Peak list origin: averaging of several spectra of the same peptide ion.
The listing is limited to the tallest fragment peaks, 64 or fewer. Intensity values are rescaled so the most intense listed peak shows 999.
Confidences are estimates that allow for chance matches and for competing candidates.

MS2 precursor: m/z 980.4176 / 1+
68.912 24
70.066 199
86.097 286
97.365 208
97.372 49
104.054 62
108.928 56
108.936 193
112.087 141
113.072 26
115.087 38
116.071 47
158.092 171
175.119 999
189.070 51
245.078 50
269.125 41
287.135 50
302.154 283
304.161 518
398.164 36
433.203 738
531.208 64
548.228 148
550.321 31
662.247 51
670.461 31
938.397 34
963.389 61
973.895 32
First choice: MGIMDEER (high)
Elemental formula: C38H65N11O15S2 | Calculated monoisotopic mass: 979.4103 Da | Protein: Malate synthase G (glcB, P37330)
Fragment annotation:
- Imm-L/I, 86.097
- Imm-M, 104.054
- Imm-R-NH3, 112.087
- y1+, 175.119
- b2+, 189.070
- internal DE, 245.078
- b3+, 302.154
- y2+, 304.161
- b4+, 433.203
- y4-NH3+, 531.208
- b5+, 548.228
- y5-NH3+, 662.247
- p-NH3+, 963.389

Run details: Taxon: Escherichia coli. Fragmentation used: HCD.